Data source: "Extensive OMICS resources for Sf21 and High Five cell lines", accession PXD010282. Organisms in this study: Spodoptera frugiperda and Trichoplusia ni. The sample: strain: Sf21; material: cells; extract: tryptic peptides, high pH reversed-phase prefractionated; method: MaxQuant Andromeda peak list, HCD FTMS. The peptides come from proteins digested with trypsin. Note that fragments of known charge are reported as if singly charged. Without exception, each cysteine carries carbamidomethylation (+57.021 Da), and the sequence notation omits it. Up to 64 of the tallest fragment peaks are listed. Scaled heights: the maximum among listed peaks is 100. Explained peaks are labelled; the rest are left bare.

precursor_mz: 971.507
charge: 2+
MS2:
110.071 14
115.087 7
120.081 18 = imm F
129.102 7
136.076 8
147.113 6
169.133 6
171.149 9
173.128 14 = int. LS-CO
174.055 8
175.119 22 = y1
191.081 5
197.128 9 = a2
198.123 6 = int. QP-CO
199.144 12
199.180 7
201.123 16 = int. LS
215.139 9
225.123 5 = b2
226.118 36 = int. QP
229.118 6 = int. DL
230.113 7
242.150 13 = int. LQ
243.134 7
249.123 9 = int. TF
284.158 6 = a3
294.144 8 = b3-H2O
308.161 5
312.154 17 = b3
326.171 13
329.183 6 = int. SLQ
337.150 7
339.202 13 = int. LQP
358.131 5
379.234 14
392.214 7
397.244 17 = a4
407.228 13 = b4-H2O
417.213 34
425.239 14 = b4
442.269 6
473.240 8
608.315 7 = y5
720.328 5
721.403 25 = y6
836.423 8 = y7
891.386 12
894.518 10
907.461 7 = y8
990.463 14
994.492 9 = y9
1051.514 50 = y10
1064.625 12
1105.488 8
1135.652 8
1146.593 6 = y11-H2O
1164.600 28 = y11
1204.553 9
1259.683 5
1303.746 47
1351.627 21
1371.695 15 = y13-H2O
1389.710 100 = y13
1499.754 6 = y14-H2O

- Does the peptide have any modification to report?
  Yes, this peptide carries cyclisation to pyroglutamate on the N-terminus.

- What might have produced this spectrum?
  [-17.0265]-QLSLQPQLGSADLNATFR
Estimated probability: 99%

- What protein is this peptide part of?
  Cullin-3 isoform X1 (LOC118273232, A0A9R0DAA4, Spodoptera frugiperda), residues 547 to 564; number of other genes with the same peptide: 1.

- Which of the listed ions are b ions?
  b2, b3 and b4.